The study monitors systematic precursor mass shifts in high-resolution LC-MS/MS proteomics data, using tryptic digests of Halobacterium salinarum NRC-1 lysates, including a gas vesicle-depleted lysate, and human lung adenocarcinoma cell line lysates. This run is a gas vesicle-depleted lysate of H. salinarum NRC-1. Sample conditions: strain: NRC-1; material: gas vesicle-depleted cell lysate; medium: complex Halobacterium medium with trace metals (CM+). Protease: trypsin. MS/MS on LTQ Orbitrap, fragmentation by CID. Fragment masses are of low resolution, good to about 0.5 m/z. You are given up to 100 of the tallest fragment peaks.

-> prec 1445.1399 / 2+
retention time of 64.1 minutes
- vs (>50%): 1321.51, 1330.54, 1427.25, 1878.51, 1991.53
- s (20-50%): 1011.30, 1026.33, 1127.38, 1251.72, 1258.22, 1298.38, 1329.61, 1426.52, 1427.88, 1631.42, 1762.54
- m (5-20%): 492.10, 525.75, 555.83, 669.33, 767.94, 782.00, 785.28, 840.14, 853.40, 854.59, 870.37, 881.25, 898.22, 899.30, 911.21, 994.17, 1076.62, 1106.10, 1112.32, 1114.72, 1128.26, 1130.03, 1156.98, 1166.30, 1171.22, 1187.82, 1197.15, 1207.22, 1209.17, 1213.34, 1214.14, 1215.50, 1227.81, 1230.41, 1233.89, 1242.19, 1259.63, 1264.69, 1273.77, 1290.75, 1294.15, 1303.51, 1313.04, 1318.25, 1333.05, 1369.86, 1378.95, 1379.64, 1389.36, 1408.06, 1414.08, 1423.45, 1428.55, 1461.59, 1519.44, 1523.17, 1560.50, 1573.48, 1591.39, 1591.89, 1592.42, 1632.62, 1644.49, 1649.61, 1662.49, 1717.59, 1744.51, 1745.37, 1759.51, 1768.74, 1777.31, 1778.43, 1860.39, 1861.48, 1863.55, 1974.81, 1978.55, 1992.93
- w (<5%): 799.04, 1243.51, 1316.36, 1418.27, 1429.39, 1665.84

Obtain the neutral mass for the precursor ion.
It comes to 2888.265 Da, via (m/z − 1.00728) × 2.

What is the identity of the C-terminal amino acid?
Asparagine, written N.

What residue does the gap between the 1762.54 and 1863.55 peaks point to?
The distance between the peaks is 101.01, which fits the residue mass of threonine (T), 101.05.

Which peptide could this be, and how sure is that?
VNEELEAIITDAFDAMTDAHEDAGTPN - 0.99

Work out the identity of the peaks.
1991.53 y19, 1330.54 b25 2+, 1878.51 y18, 1127.38 y11, 1258.22 y12, 1011.30 b9, 1762.54 b16, 1251.72 b23 2+, 1298.38 b12, 1631.42 b15, 1026.33 y10, 785.28 b7, 911.21 y9, 1777.31 y17, 1591.39 y15, 1128.26 y11 13C, 1560.50 b14, 898.22 b8, 1662.49 y16, 840.14 y8, 1863.55 b17, 1978.55 b18, 1378.95 b26 2+, 1112.32 b10, 1644.49 y16-H2O, 1573.48 y15-H2O, 1778.43 y17 13C, 1428.55 b13-NH3, 1759.51 y17-H2O, 899.30 b8 13C, 994.17 b9-NH3, 881.25 b8-NH3, 767.94 b7-NH3, 1744.51 b16-H2O, 1632.62 b15 13C, 1273.77 y24 2+, 870.37 a8, 1429.39 b13-NH3 13C